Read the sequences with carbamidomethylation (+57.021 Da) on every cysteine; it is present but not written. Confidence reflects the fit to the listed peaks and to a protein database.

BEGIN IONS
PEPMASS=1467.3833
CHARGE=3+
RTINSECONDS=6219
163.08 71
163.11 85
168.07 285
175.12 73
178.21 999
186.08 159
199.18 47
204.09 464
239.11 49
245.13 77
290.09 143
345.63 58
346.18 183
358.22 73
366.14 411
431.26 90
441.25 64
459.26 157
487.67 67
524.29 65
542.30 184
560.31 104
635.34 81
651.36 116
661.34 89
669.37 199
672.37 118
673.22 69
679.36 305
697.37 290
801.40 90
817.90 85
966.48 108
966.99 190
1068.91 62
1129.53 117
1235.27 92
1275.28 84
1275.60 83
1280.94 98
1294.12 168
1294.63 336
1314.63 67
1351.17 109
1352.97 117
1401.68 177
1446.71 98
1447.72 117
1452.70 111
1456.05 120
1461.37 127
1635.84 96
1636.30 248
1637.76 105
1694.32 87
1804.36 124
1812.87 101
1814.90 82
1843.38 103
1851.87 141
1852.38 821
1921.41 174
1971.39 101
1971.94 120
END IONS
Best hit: TPFITHPGYDTGNGIQLPGTSGQ[Deamidated]QPTVGQQMIFEEHGFRR 30%; else TPFITHPGYDTGNGIQLPGTSGQQ[Deamidated]PTVGQQMIFEEHGFRR 30%; else TPFITHPGYDTGN[Deamidated]GIQLPGTSGQQPTVGQQMIFEEHGFRR 15%; else TPFITHPGYDTGNGIQLPGTSGQQPTVGQQMIFEEHGFRR with an M+1 precursor 5%
Either deamidation, or the instrument picked a heavier isotope.
Protein: Fibronectin (FN1, G7N8U7)
Location: 2111-2150
Precursor neutral mass: 4399.128 Da
Marked peaks for the leading candidate: y_1 175.12; b_3 346.18; a_4 431.26; b_4-H2O 441.25; b_4 459.26; b_5-H2O 542.30; b_5 560.31; a_6 669.37; y_5 672.37; b_6-H2O 679.36; b_6 697.37; y_6 801.40; y_13++ 817.90; y_16++ 966.48; y_16++ 13C 966.99; b_10 1129.53; y_23++ 1294.63; y_24++ 1351.17; parent-H2O+++ 1461.37; y_30++ 1636.30; b_17 1812.87; y_34-H2O++ 1843.38; y_34++ 1852.38

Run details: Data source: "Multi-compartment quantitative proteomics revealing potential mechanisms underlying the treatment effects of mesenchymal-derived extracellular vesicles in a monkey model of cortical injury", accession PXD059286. The specimen is from Macaca mulatta. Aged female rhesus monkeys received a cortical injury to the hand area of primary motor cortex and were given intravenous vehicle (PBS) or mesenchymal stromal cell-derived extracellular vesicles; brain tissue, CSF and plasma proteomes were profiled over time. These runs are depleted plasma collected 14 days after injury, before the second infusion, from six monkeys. The sample: material: depleted plasma; health: cortical injury of primary motor cortex; time: 14 days after injury (before second infusion). Protein digestion was performed with trypsin. Fragmentation by HCD; spectra measured on Orbitrap Fusion Lumos.